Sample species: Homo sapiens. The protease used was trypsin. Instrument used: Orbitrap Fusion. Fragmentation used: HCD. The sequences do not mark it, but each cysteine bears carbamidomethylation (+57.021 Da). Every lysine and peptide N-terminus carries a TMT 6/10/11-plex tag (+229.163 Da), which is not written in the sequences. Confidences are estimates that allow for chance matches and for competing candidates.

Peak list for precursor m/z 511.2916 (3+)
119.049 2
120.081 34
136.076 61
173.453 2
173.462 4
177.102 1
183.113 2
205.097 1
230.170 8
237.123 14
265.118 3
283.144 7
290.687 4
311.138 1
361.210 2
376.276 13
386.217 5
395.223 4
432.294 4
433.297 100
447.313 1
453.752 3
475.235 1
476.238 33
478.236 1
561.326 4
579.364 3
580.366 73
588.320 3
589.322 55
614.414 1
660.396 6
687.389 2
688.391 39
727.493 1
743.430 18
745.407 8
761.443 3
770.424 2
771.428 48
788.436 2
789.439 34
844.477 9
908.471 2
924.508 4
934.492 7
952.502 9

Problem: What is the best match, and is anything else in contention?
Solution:
1. MDLVTYFGK - 0.99

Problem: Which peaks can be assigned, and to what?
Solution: y2+ (433.297); y3+ (580.366); Y immonium (136.076); b3+ (589.322); b5-H2O+ (771.428); b4+ (688.391); F immonium (120.081); b5+ (789.439); b2+ (476.238); y4+ (743.430); int. TY-CO (237.123); y1+ (376.276); y5+ (844.477); b6+ (952.502); intact tag (230.170); b6-H2O+ (934.492); int. YF-CO (283.144); a4+ (660.396); a3+ (561.326); y3++ (290.687); a6+ (924.508); int. TY (265.118); a5+ (761.443); b1+ (361.210); int. FG (205.097); int. YF (311.138); int. FG-CO (177.102)

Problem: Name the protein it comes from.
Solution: 2',3'-cyclic-nucleotide 3'-phosphodiesterase (CNP, P09543), residues 236 to 244.

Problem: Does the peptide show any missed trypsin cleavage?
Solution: It has none.